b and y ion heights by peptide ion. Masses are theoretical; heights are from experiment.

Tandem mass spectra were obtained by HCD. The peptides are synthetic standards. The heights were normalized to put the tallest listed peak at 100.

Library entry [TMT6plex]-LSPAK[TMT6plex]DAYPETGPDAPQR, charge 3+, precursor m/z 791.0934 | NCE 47
moz:471.2674; abundance:100; annotation:y4
moz:175.1190; abundance:46; annotation:y1
moz:535.8342; abundance:38; annotation:b6 2+
moz:343.2543; abundance:33; annotation:b1
moz:430.2863; abundance:25; annotation:b2
moz:400.2303; abundance:18; annotation:y3
moz:571.3527; abundance:8; annotation:b7 2+
moz:652.8843; abundance:6; annotation:b8 2+
moz:841.4163; abundance:5; annotation:y8
moz:1067.5116; abundance:5; annotation:y10
moz:478.3207; abundance:4; annotation:b5 2+
moz:598.3762; abundance:4; annotation:b4
moz:740.3686; abundance:4; annotation:y7
moz:1070.6610; abundance:4; annotation:b6
moz:303.1775; abundance:3; annotation:y2
moz:1301.6121; abundance:3; annotation:y12
moz:683.3471; abundance:2; annotation:y6
moz:765.9321; abundance:2; annotation:b10 2+
moz:527.3391; abundance:1; annotation:b3
moz:586.2944; abundance:1; annotation:y5
moz:970.4589; abundance:1; annotation:y9
moz:1141.6981; abundance:1; annotation:b7
moz:1230.5750; abundance:1; annotation:y11

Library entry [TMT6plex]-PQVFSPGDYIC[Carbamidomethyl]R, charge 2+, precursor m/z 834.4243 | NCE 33
moz:611.2970; abundance:100; annotation:y4
moz:1057.5516; abundance:52; annotation:b8
moz:788.4504; abundance:43; annotation:b5
moz:701.4184; abundance:34; annotation:b4
moz:455.2816; abundance:31; annotation:b2
moz:554.3500; abundance:31; annotation:b3
moz:1114.4987; abundance:31; annotation:y9
moz:175.1190; abundance:28; annotation:y1
moz:880.3982; abundance:23; annotation:y7
moz:967.4302; abundance:19; annotation:y8
moz:1220.6149; abundance:13; annotation:b9
moz:335.1496; abundance:8; annotation:y2
moz:1333.6990; abundance:8; annotation:b10
moz:1493.7296; abundance:7; annotation:b11
moz:1213.5670; abundance:6; annotation:y10
moz:448.2337; abundance:5; annotation:y3
moz:1341.6256; abundance:5; annotation:y11

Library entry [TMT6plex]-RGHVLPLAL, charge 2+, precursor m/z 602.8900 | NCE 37
moz:396.7557; abundance:100; annotation:b5 2+
moz:445.2821; abundance:87; annotation:b6 2+
moz:501.8241; abundance:71; annotation:b7 2+
moz:792.5042; abundance:38; annotation:b5
moz:340.2137; abundance:35; annotation:b4 2+
moz:537.3427; abundance:29; annotation:b8 2+
moz:413.2758; abundance:23; annotation:y4
moz:679.4201; abundance:19; annotation:b4
moz:203.1390; abundance:10; annotation:y2
moz:580.3517; abundance:10; annotation:b3
moz:132.1019; abundance:7; annotation:y1
moz:386.2713; abundance:6; annotation:b1
moz:316.2231; abundance:3; annotation:y3
moz:443.2928; abundance:3; annotation:b2
moz:526.3599; abundance:3; annotation:y5
moz:1002.6410; abundance:2; annotation:b7

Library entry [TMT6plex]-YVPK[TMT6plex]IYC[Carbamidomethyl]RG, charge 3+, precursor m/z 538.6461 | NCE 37
moz:561.8182; abundance:100; annotation:y7 2+
moz:473.8099; abundance:89; annotation:b4 2+
moz:530.3520; abundance:81; annotation:b5 2+
moz:393.2336; abundance:65; annotation:b1
moz:611.8837; abundance:65; annotation:b6 2+
moz:611.3524; abundance:61; annotation:y8 2+
moz:492.3019; abundance:54; annotation:b2
moz:1122.6292; abundance:37; annotation:y7
moz:691.8990; abundance:24; annotation:b7 2+
moz:668.3185; abundance:13; annotation:y5
moz:555.2344; abundance:12; annotation:y4
moz:392.1711; abundance:7; annotation:y3
moz:232.1404; abundance:6; annotation:y2

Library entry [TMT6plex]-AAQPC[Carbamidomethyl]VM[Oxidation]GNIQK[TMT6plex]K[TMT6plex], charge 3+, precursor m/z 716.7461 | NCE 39
moz:500.3030; abundance:100; annotation:b3
moz:372.2444; abundance:47; annotation:b2
moz:301.2073; abundance:33; annotation:b1
moz:376.2757; abundance:23; annotation:y1
moz:573.3740; abundance:14; annotation:y6 2+
moz:757.3864; abundance:14; annotation:b5
moz:733.5336; abundance:10; annotation:y2
moz:861.5922; abundance:10; annotation:y3
moz:431.2997; abundance:9; annotation:y3 2+
moz:856.4548; abundance:8; annotation:b6
moz:487.8418; abundance:7; annotation:y4 2+
moz:824.9676; abundance:5; annotation:y10 2+
moz:1145.7407; abundance:5; annotation:y6
moz:367.2704; abundance:4; annotation:y2 2+
moz:544.8632; abundance:4; annotation:y5 2+
moz:974.6763; abundance:4; annotation:y4
moz:597.3558; abundance:2; annotation:b4
moz:646.8917; abundance:2; annotation:y7 2+
moz:1088.7192; abundance:2; annotation:y5

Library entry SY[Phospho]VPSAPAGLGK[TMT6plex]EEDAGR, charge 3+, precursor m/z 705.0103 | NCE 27
moz:842.4468; abundance:100; annotation:y15 2+
moz:331.0690; abundance:39; annotation:b2
moz:714.8859; abundance:38; annotation:y12 2+
moz:430.1374; abundance:34; annotation:b3
moz:750.4044; abundance:8; annotation:y13 2+
moz:891.9810; abundance:8; annotation:y16 2+
moz:793.9204; abundance:7; annotation:y14 2+
moz:685.2593; abundance:4; annotation:b6
moz:303.1775; abundance:3; annotation:y3
moz:545.7881; abundance:2; annotation:y8 2+
moz:630.8409; abundance:2; annotation:y10 2+
moz:175.1190; abundance:1; annotation:y1
moz:614.2222; abundance:1; annotation:b5
moz:666.3595; abundance:1; annotation:y11 2+

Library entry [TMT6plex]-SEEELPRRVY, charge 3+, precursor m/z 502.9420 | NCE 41
moz:575.2874; abundance:100; annotation:b3
moz:704.3300; abundance:75; annotation:b4
moz:446.2448; abundance:68; annotation:b2
moz:317.2022; abundance:18; annotation:b1
moz:402.2480; abundance:18; annotation:y6 2+
moz:437.2507; abundance:11; annotation:y3
moz:466.7693; abundance:9; annotation:y7 2+
moz:595.8118; abundance:9; annotation:y9 2+
moz:182.0812; abundance:8; annotation:y1
moz:535.7876; abundance:7; annotation:b7 2+
moz:531.2905; abundance:6; annotation:y8 2+
moz:345.7059; abundance:5; annotation:y5 2+
moz:817.4141; abundance:5; annotation:b5
moz:690.4045; abundance:4; annotation:y5
moz:281.1496; abundance:1; annotation:y2
moz:803.4886; abundance:1; annotation:y6

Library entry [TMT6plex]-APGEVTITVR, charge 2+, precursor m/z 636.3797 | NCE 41
moz:301.2073; abundance:100; annotation:b1
moz:971.5520; abundance:100; annotation:y9
moz:175.1190; abundance:94; annotation:y1
moz:584.3242; abundance:69; annotation:b4
moz:784.4402; abundance:51; annotation:b6
moz:683.3926; abundance:43; annotation:b5
moz:688.4352; abundance:31; annotation:y6
moz:874.4993; abundance:20; annotation:y8
moz:589.3668; abundance:15; annotation:y5
moz:274.1874; abundance:13; annotation:y2
moz:375.2350; abundance:13; annotation:y3
moz:488.3191; abundance:13; annotation:y4
moz:897.5243; abundance:10; annotation:b7
moz:455.2816; abundance:9; annotation:b3
moz:998.5720; abundance:9; annotation:b8
moz:817.4778; abundance:6; annotation:y7
moz:398.2601; abundance:4; annotation:b2

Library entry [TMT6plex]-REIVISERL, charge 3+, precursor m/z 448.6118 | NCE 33
moz:504.2776; abundance:100; annotation:y4
moz:528.8162; abundance:71; annotation:b7 2+
moz:617.3617; abundance:71; annotation:y5
moz:258.1606; abundance:50; annotation:b2 2+
moz:132.1019; abundance:39; annotation:y1
moz:364.2368; abundance:32; annotation:b4 2+
moz:464.2949; abundance:32; annotation:b6 2+
moz:288.2030; abundance:29; annotation:y2
moz:420.7789; abundance:29; annotation:b5 2+
moz:716.4301; abundance:25; annotation:y6
moz:193.6393; abundance:18; annotation:b1 2+
moz:829.5142; abundance:18; annotation:y7
moz:314.7026; abundance:14; annotation:b3 2+
moz:515.3139; abundance:11; annotation:b2
moz:727.4664; abundance:11; annotation:b4
moz:417.2456; abundance:7; annotation:y3
moz:628.3979; abundance:7; annotation:b3
moz:958.5568; abundance:7; annotation:y8

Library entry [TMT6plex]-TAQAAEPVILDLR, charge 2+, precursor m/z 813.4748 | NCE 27
moz:288.2030; abundance:100; annotation:y2
moz:1338.7467; abundance:58; annotation:b11
moz:801.4304; abundance:37; annotation:b6
moz:825.5193; abundance:19; annotation:y7
moz:530.3136; abundance:12; annotation:b3
moz:601.3507; abundance:11; annotation:b4
moz:175.1190; abundance:10; annotation:y1
moz:331.2179; abundance:10; annotation:b1
moz:1096.6361; abundance:10; annotation:y10
moz:1295.7318; abundance:10; annotation:y12
moz:402.2550; abundance:9; annotation:b2
moz:672.3878; abundance:9; annotation:b5
moz:997.5516; abundance:9; annotation:b8
moz:1025.5990; abundance:8; annotation:y9
moz:1110.6356; abundance:7; annotation:b9
moz:1224.6947; abundance:7; annotation:y11
moz:954.5618; abundance:5; annotation:y8
moz:1223.7197; abundance:3; annotation:b10
moz:1451.8307; abundance:3; annotation:b12
moz:403.2299; abundance:2; annotation:y3
moz:516.3140; abundance:2; annotation:y4
moz:629.3981; abundance:2; annotation:y5

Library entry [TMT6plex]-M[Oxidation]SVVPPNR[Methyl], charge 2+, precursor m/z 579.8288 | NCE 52
moz:189.1346; abundance:100; annotation:y1
moz:497.2831; abundance:54; annotation:y4
moz:695.4199; abundance:38; annotation:y6
moz:563.3060; abundance:17; annotation:b3
moz:782.4519; abundance:17; annotation:y7
moz:464.2376; abundance:16; annotation:b2
moz:596.3515; abundance:10; annotation:y5
moz:377.2056; abundance:7; annotation:b1
moz:662.3745; abundance:7; annotation:b4
moz:303.1775; abundance:3; annotation:y2

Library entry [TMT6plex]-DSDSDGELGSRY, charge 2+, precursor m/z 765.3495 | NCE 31
moz:781.3839; abundance:100; annotation:y7
moz:749.3151; abundance:87; annotation:b5
moz:935.3792; abundance:66; annotation:b7
moz:983.4429; abundance:59; annotation:y9
moz:547.2561; abundance:48; annotation:b3
moz:1185.5018; abundance:32; annotation:y11
moz:595.3198; abundance:26; annotation:y5
moz:674.8126; abundance:24; annotation:b11 2+
moz:345.1971; abundance:19; annotation:b1
moz:1048.4633; abundance:19; annotation:b8
moz:806.3365; abundance:13; annotation:b6
moz:1105.4846; abundance:11; annotation:b9
moz:1192.5167; abundance:9; annotation:b10
moz:182.0812; abundance:8; annotation:y1
moz:634.2881; abundance:6; annotation:b4
moz:724.3624; abundance:6; annotation:y6
moz:432.2292; abundance:5; annotation:b2
moz:482.2358; abundance:4; annotation:y4

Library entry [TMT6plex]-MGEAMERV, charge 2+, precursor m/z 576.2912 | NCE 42
moz:618.3119; abundance:100; annotation:b4
moz:547.2748; abundance:67; annotation:b3
moz:749.3524; abundance:44; annotation:b5
moz:274.1874; abundance:32; annotation:y2
moz:878.3950; abundance:29; annotation:b6
moz:605.3076; abundance:24; annotation:y5
moz:361.2107; abundance:21; annotation:b1
moz:791.3716; abundance:17; annotation:y7
moz:418.2321; abundance:13; annotation:b2
moz:517.7516; abundance:10; annotation:b7 2+
moz:118.0863; abundance:6; annotation:y1
moz:403.2299; abundance:6; annotation:y3
moz:534.2704; abundance:4; annotation:y4
moz:734.3502; abundance:2; annotation:y6